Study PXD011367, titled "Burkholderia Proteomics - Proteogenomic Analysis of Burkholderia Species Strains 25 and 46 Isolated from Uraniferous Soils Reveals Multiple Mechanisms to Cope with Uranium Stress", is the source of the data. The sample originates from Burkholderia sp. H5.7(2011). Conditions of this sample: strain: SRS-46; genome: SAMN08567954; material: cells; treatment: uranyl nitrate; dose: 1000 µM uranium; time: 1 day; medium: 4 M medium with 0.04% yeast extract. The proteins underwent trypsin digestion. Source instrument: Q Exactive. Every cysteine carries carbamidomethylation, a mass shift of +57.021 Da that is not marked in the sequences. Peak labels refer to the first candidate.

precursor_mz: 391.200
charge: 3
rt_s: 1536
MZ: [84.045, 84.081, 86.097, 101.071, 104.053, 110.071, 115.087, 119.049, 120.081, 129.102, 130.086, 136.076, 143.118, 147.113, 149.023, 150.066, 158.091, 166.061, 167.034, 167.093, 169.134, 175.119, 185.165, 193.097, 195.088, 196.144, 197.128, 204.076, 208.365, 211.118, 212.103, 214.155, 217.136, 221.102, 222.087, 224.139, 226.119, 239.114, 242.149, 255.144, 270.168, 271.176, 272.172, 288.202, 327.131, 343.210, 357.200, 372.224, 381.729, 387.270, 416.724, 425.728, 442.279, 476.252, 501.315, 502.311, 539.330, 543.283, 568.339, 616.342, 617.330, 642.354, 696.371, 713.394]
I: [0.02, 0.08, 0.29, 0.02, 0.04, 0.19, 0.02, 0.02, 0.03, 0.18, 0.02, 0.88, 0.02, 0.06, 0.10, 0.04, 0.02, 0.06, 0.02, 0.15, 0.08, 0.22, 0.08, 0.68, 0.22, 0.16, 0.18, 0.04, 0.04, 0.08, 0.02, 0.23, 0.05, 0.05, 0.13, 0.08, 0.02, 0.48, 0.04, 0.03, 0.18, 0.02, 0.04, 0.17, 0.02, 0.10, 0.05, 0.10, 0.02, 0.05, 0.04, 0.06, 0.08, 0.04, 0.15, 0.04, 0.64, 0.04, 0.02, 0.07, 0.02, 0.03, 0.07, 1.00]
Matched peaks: 86.097 Imm-L/I; 110.071 Imm-H; 136.076 Imm-Y; 158.091 y(1)-NH3; 175.119 y(1); 193.097 a(2); 211.118 internal TH-CO; 221.102 internal TH-H2O; 239.114 internal TH; 271.176 y(2)-NH3; 288.202 y(2); 327.131 internal PDN; 357.200 y(6)++; 387.270 y(3); 416.724 y(7)-H2O++; 425.728 y(7)++; 476.252 y(8)++; 501.315 y(4); 616.342 y(5); 696.371 y(6)-NH3; 713.394 y(6)
Top candidate: GYTHPDNVLR [0.99]
Mods: none | Elemental formula: C51H78N16O16 | Matched intensity: 56% | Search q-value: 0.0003 | Precursor neutral mass: 1170.578 Da | Residues the ladder does not order: G1-Y2